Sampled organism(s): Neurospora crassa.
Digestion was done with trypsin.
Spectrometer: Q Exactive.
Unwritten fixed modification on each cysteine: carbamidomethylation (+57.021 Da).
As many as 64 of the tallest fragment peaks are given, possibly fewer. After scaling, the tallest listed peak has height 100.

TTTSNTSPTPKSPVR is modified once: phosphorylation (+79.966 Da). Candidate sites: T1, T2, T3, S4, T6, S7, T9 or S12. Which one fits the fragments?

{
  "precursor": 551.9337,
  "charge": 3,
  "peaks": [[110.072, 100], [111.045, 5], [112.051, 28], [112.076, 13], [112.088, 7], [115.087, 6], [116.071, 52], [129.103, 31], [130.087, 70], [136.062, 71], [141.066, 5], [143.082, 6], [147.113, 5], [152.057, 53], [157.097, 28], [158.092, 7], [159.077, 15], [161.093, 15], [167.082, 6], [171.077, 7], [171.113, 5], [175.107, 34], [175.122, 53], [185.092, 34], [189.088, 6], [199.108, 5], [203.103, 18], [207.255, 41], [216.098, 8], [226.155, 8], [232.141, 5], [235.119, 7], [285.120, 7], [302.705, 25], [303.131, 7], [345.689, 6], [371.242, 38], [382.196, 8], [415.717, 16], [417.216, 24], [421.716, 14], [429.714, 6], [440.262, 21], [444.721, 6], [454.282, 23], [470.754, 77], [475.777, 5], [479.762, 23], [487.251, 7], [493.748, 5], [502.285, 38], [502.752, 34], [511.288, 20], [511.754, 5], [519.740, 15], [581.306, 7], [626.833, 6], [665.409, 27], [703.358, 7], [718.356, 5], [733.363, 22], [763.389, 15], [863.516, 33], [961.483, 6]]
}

On the basis of y6++ at 382.196 and y6 at 763.389, the site that fits is S12, not T9. Localization to S12 is in line with y6++ at 382.196, y6 at 763.389 and y8 at 961.483; localization to S7 is not. The ions y6++ at 382.196, y6 at 763.389 and y8 at 961.483 fit S12 and not T6. The location is S12: TTTSNTSPTPKS[+79.9663]PVR.

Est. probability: 99%
Peak identities: 112.09 = immonium R-NH3 | 158.09 = y1-NH3 | 175.11 = a2 | 175.12 = y1 | 185.09 = b2-H2O | 203.10 = b2 | 285.12 = int(TSN-H2O) | 303.13 = int(TSN) | 371.24 = y3 | 382.20 = y6++ | 440.26 = y4-H3PO4 | 475.78 = y9-H3PO4++ | 626.83 = y12-H3PO4++ | 665.41 = y6-H3PO4 | 763.39 = y6 | 863.52 = y8-H3PO4 | 961.48 = y8